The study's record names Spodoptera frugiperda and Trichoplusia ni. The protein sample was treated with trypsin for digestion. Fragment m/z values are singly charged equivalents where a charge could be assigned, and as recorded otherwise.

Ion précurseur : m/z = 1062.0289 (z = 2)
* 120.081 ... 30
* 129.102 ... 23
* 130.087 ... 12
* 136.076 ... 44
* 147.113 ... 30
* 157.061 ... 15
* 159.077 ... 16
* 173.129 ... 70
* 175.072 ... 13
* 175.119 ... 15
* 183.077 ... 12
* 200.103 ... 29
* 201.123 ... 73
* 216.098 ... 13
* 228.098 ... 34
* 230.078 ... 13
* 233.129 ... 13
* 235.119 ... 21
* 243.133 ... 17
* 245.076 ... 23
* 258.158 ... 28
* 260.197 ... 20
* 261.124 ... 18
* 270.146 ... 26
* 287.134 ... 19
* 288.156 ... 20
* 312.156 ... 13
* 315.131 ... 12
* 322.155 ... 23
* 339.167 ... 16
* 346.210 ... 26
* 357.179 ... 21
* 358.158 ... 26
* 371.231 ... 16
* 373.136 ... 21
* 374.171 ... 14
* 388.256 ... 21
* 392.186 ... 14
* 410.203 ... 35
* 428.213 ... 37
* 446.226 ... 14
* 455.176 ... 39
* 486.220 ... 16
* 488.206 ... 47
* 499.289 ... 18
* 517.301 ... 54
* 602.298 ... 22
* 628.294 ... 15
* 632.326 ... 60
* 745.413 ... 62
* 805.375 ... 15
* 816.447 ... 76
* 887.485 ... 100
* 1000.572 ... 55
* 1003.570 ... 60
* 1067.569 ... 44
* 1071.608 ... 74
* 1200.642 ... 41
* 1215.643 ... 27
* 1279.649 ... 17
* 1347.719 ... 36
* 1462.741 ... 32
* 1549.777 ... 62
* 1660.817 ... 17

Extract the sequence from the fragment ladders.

The 2+ precursor ion, m/z 1062.0289, has neutral mass 2122.043 Da.

y series, C-terminal end first, starting from the mass of water plus a proton (19.018):
y1 147.113: +128.095 = K
y2 260.197: +113.084 = L/I
y3 388.256: +128.059 = Q
y4 517.301: +129.045 = E
y5 632.326: +115.025 = D
y6 745.413: +113.087 = L/I
y7 816.447: +71.034 = A
y8 887.485: +71.038 = A
y9 1000.572: +113.087 = L/I
y10 1071.608: +71.036 = A
y11 1200.642: +129.034 = E
y12 1347.719: +147.077 = F
y13 1462.741: +115.022 = D
y14 1549.777: +87.036 = S
Whole peptide (MH+) minus the last y ion: 573.27 = a stretch that the mass alone does not identify

Starting from a proton (1.007), the b series reads from the N-terminus:
b2 201.123: +200.116 = a mass that would fit L/I + S, or T + V
b3 288.156: +87.033 = S
b5 446.226: +158.070 = a mass that would fit A + S, or G + T

Joining the ladders at b 446.226 and y 1549.777: 128.05 = Q

Sequence with mass gaps: [200.116 Da]S[158.070 Da]QSDFEALAALDEQLK. I and L are not distinguished.

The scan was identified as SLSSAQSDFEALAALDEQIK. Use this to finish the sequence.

- SL: calculated 200.116, observed 200.116
- SA: calculated 158.069, observed 158.070
Peptide mass: 2122.043 Da (calculated).

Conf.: 0.99
Fragment ions:
120.08,F immonium
129.10,y_1-H2O+
130.09,y_1-NH3+
147.11,y_1+
157.06,SS-H2O internal
159.08,SA internal
173.13,a_2+
175.07,SS internal
200.10,AQ internal
201.12,b_2+
216.10,QS internal
245.08,DE internal
260.20,y_2+
270.15,b_3-H2O+
287.13,SAQ internal
288.16,b_3+
357.18,b_4-H2O+
358.16,LDE internal
371.23,y_3-NH3+
373.14,DEQ internal
374.17,SSAQ internal
388.26,y_3+
428.21,b_5-H2O+
446.23,b_5+
486.22,LDEQ internal
499.29,y_4-H2O+
517.30,y_4+
632.33,y_5+
745.41,y_6+
816.45,y_7+
887.49,y_8+
1000.57,y_9+
1071.61,y_10+
1200.64,y_11+
1347.72,y_12+
1462.74,y_13+
1549.78,y_14+
1660.82,y_15-NH3+